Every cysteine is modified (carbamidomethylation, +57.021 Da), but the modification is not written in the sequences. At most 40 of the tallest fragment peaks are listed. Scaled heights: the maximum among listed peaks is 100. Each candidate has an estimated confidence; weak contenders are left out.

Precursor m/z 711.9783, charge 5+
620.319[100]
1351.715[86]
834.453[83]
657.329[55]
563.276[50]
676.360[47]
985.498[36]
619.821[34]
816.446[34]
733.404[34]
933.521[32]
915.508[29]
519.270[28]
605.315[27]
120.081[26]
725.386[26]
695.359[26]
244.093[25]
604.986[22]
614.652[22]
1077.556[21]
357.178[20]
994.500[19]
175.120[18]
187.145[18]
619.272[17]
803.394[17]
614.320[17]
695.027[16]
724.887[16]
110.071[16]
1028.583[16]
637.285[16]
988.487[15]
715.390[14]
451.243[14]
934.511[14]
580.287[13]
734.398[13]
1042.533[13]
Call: no reliable match
Observed mass: 3554.855 Da

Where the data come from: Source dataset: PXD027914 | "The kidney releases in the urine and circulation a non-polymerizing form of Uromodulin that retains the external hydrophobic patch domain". Source species: Homo sapiens. Digestion protease: trypsin. Fragmentation mode: HCD.